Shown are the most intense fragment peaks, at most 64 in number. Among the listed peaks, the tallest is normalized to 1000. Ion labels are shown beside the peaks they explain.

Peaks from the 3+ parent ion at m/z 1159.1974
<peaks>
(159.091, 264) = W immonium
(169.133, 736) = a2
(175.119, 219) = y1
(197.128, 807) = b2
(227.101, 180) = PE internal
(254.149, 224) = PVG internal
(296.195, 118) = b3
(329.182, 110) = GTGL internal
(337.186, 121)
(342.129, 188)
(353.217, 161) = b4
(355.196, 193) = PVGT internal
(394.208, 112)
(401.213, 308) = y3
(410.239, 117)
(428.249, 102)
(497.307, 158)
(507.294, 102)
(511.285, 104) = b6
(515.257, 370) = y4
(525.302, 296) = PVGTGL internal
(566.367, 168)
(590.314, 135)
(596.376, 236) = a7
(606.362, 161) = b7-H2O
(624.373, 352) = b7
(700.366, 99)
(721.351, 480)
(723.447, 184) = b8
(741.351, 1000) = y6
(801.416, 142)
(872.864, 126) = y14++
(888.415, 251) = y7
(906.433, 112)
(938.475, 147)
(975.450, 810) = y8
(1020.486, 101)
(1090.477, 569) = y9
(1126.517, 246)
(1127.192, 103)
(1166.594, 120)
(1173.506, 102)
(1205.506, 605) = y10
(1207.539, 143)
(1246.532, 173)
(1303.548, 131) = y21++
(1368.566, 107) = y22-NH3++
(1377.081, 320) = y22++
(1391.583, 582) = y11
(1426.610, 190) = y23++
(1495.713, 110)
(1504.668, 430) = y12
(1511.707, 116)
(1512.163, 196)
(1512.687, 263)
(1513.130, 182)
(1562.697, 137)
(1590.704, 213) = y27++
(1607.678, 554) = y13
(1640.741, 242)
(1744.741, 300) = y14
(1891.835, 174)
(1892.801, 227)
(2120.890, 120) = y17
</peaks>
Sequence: VPVGTGLVFDEQLNDFHCLWDDSFPENPER
Match confidence: 0.99
Elemental formula: C156H223N39O50S
Precursor error: -3.5 ppm
Bond coverage: 20 of 29
Protein match: Protein deacetylase HDAC6 (Hdac6, A0A8I6GM68)
Location: 81-110
Neutral mass: 3474.570 Da

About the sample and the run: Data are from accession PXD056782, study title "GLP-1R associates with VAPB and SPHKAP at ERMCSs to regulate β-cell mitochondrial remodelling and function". Material from Rattus norvegicus was analysed. The study asks how the activated GLP-1 receptor in pancreatic beta cells links to mitochondrial remodelling. Anti-FLAG co-immunoprecipitates from rat INS-1 832/3 cells stably expressing SNAP/FLAG-tagged human GLP-1R were analysed by label-free LC-MS/MS to define receptor interactors under vehicle versus brief agonist stimulation. The sample: material: beta cell line (insulinoma cells); extract: anti-FLAG co-immunoprecipitate, on-bead tryptic digest. The protein sample was treated with trypsin for digestion. The measurements used Q Exactive as the mass spectrometer and HCD for fragmentation.